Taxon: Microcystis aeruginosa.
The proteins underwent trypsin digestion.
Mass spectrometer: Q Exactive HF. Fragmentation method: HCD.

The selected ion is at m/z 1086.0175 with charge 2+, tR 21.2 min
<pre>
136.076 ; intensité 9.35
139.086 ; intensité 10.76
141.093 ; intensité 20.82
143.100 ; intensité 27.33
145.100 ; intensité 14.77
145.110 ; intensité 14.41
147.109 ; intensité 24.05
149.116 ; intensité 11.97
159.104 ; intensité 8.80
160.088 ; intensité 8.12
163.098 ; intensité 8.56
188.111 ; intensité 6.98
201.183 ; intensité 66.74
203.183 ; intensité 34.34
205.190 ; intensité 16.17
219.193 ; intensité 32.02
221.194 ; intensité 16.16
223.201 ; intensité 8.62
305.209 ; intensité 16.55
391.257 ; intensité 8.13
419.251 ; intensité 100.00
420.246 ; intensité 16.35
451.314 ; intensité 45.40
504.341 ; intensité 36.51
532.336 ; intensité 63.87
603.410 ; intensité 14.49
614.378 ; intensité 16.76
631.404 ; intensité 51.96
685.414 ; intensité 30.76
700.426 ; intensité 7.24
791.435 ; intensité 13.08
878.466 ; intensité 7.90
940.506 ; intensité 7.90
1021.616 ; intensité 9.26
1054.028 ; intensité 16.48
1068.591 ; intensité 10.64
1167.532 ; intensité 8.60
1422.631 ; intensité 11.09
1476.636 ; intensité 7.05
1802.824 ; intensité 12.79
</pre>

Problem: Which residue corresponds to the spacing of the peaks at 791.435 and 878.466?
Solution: Here the gap is 87.031, a match for serine (S) with its residue mass of 87.032.

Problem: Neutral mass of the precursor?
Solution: First m/z − 1.00728, then × 2: 2170.020 Da.

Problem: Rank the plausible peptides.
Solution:
* (itraq8)-NLVC(cam)SC(cam)EGM(ox)DAYK(itraq8)	high

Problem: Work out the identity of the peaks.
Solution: 419.251: b1; 532.336: b2; 631.404: b3; 451.314: y1; 504.341: a2; 685.414: y3; 614.378: y2; 305.209: intact tag; 603.410: a3; 791.435: b4; 136.076: immonium Y; 1167.532: b7; 391.257: a1; 878.466: b5; 1476.636: y10-CH4SO